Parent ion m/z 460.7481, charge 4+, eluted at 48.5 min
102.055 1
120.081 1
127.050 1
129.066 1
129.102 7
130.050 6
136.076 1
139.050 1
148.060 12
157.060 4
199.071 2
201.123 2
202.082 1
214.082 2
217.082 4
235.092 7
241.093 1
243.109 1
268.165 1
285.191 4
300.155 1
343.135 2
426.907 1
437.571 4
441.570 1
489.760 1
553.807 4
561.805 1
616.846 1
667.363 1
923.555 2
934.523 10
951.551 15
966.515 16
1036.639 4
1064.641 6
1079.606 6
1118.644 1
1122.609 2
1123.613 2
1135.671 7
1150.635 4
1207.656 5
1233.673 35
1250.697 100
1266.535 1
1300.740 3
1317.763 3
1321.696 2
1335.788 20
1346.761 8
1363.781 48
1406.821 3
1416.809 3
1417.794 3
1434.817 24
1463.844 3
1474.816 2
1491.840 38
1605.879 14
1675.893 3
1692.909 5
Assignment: KGVPLYRHIADLAGNSE 99%
Elemental formula: C81H130N24O25 | Share of listed intensity explained: 84% | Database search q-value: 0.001 | Protein's organism: Homo sapiens
Interpreted peaks: 102.055 is imm(E); 129.066 is int. AG; 130.050 is y1-H2O; 136.076 is imm(Y); 148.060 is y1; 202.082 is int. NS; 217.082 is y2-H2O; 235.092 is y2; 243.109 is int. AGN; 268.165 is b3-NH3; 285.191 is b3; 300.155 is int. IAD; 616.846 is b11-H2O++; 667.363 is int. PLYRH; 923.555 is a8; 934.523 is b8-NH3; 951.551 is b8; 1036.639 is a9; 1064.641 is b9; 1118.644 is b10-NH3; 1135.671 is b10; 1233.673 is b11-NH3; 1250.697 is b11; 1335.788 is a12; 1346.761 is b12-NH3; 1363.781 is b12; 1406.821 is a13; 1416.809 is b13-H2O; 1417.794 is b13-NH3; 1434.817 is b13; 1463.844 is a14; 1474.816 is b14-NH3; 1491.840 is b14; 1605.879 is b15; 1675.893 is b16-NH3; 1692.909 is b16

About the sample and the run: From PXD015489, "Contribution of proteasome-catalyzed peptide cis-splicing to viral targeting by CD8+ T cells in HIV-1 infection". Taxonomy: Homo sapiens. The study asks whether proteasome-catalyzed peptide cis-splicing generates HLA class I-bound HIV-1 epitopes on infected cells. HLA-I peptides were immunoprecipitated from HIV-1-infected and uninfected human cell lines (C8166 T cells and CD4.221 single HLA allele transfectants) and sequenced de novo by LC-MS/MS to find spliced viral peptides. Cells lysed, HLA-I complexes immunoprecipitated with W6/32, peptides acid-eluted, RP-HPLC fractionated (odd/even pools without beta2-microglobulin), label-free LC-MS/MS on Orbitrap Fusion Lumos with de novo sequencing. Sample details: strain: C8166; material: T cell line cells; treatment: uninfected; extract: HLA class I-bound peptides (W6/32 immunoprecipitation). The experiment did not involve protease digestion of the sample. Measurements were performed with Orbitrap Fusion Lumos as the instrument.